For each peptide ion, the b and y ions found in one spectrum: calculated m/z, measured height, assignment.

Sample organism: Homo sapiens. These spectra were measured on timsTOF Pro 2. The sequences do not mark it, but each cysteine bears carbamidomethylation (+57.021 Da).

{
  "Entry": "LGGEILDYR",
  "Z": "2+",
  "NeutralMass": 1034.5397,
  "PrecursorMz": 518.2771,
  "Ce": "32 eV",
  "msms": {"338.182": [528, "y2"], "357.177": [278, "b4"], "453.209": [665, "y3"], "470.261": [415, "b5"], "566.293": [341, "y4"], "679.377": [364, "y5"], "698.372": [295, "b7"], "808.420": [403, "y6"], "865.441": [347, "y7"], "922.463": [1000, "y8"]}
}

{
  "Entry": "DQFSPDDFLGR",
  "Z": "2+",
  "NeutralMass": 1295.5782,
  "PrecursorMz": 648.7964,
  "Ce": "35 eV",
  "msms": {"244.093": [403, "b2"], "345.224": [327, "y3"], "391.161": [209, "b3"], "478.193": [251, "b4"], "492.293": [255, "y4"], "607.320": [415, "y5"], "722.347": [316, "y6"], "819.400": [1000, "y7"], "906.432": [346, "y8"], "1053.500": [346, "y9"]}
}

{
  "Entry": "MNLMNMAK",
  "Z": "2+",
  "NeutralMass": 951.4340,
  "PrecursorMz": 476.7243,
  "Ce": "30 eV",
  "msms": {"359.175": [365, "b3"], "463.233": [466, "y4"], "490.215": [644, "b4"], "594.274": [1000, "y5"], "604.258": [559, "b5"], "707.358": [195, "y6"], "821.401": [805, "y7"]}
}

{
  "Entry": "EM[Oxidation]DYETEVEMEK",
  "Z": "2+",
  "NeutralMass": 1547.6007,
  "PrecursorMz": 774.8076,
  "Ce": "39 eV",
  "msms": {"392.112": [682, "b3"], "536.238": [424, "y4"], "555.176": [953, "b4"], "684.218": [247, "b5"], "764.349": [1000, "y6"], "785.266": [670, "b6"], "865.397": [577, "y7"], "994.440": [835, "y8"], "1013.377": [600, "b8"], "1272.530": [647, "y10"]}
}

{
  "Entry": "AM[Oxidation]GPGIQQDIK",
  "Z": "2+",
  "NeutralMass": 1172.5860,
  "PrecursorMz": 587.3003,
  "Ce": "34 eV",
  "msms": {"219.080": [988, "b2"], "503.282": [1000, "y4"], "543.260": [354, "b6"], "631.341": [561, "y5"], "801.446": [219, "y7"], "898.499": [268, "y8"], "955.521": [854, "y9"]}
}

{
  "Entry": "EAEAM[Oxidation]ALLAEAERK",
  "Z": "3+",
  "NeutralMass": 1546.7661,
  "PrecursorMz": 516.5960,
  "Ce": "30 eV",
  "msms": {"201.087": [745, "b2"], "500.793": [691, "y9^2"], "503.294": [925, "y4"], "574.311": [787, "y10^2"], "619.239": [904, "b6"], "674.350": [787, "y12^2"], "703.373": [809, "y6"], "732.323": [660, "b7"], "816.457": [1000, "y7"], "929.541": [638, "y8"], "1000.579": [564, "y9"]}
}

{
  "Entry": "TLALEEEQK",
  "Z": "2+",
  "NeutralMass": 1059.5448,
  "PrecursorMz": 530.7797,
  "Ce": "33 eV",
  "msms": {"215.139": [1000, "b2"], "399.260": [386, "b4"], "533.257": [706, "y4"], "657.345": [773, "b6"], "662.299": [454, "y5"], "775.383": [874, "y6"], "846.420": [689, "y7"], "914.447": [395, "b8"], "959.504": [462, "y8"]}
}

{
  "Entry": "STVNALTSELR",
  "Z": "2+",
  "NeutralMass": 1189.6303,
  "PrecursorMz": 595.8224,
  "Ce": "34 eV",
  "msms": {"288.203": [582, "y2"], "402.198": [230, "b4"], "417.246": [342, "y3"], "473.235": [464, "b5"], "504.278": [745, "y4"], "586.320": [219, "b6"], "605.325": [1000, "y5"], "687.367": [209, "b7"], "718.409": [857, "y6"], "774.399": [255, "b8"], "789.446": [979, "y7"], "903.489": [985, "y8"], "1002.558": [301, "y9"], "1103.605": [326, "y10"]}
}